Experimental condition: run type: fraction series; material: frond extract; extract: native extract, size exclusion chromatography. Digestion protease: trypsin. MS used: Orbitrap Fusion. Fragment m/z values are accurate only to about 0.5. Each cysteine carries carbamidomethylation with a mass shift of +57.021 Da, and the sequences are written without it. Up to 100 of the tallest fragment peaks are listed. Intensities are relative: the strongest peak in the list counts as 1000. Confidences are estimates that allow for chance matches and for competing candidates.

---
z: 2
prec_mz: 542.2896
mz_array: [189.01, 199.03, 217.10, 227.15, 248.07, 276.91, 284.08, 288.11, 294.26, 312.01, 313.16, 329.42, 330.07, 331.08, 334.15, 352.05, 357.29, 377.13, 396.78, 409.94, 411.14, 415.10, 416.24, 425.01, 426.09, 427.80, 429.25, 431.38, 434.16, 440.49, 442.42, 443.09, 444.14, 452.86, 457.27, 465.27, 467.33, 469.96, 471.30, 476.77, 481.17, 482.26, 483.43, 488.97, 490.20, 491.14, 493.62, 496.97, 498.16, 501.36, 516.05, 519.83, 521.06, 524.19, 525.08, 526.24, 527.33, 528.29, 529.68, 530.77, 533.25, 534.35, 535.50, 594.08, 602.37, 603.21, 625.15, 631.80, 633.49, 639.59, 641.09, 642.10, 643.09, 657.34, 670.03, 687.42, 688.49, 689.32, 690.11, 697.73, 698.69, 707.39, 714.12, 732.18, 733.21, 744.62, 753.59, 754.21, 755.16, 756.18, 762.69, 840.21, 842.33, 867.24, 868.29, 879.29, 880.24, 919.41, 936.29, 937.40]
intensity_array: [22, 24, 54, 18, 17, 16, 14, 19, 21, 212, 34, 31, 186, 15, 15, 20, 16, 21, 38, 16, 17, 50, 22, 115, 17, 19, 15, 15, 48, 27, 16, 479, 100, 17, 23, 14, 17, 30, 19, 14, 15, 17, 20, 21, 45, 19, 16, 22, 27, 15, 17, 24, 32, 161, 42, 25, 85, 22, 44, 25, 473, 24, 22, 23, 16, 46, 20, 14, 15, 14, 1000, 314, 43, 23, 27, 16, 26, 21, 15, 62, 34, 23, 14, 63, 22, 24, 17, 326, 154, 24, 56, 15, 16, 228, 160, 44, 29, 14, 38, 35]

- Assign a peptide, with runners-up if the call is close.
  - DTLLPSYFK	almost certain

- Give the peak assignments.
  189.01: a2
199.03: b2-18
217.10: b2
312.01: b3-18
330.07: b3
425.01: b4-18
426.09: b4-18+i
443.09: b4
444.14: b4+i
457.27: y3
533.25: prec-18(2+)
641.09: y5
642.10: y5+i
754.21: y6
755.16: y6+i
867.24: y7
868.29: y7+i

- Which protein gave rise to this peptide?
  Uncharacterized protein (KP509_38G046400, A0A8T2Q3I6), residues 177 to 185.

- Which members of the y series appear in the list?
  y3, y5, y6 and y7.

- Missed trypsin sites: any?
  Zero.